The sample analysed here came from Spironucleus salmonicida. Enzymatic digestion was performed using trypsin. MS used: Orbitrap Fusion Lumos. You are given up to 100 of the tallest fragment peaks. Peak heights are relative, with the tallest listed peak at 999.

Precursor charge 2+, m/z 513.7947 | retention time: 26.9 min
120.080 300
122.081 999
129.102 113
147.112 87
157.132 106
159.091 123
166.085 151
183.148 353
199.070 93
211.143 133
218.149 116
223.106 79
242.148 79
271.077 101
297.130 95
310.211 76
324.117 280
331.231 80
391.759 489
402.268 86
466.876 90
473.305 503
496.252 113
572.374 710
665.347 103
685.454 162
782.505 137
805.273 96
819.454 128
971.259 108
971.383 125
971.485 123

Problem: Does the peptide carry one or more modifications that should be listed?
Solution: No modifications to list.

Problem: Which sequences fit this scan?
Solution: EDPLVAAIAK 99%

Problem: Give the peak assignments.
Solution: y1-H2O = 129.102 | y1 = 147.112 | int PL-CO = 183.148 | int PL = 211.143 | y2 = 218.149 | int VAA = 242.148 | int PLV = 310.211 | b3-H2O = 324.117 | y3 = 331.231 | y8²⁺ = 391.759 | y4 = 402.268 | y5 = 473.305 | y6 = 572.374 | y7 = 685.454 | y8 = 782.505

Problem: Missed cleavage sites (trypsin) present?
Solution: None.

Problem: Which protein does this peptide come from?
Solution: Uncharacterized protein (SS50377_15504, V6LIW8), residues 158 to 167.

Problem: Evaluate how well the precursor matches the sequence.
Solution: Theoretical m/z 513.7951; mass error -0.8 ppm.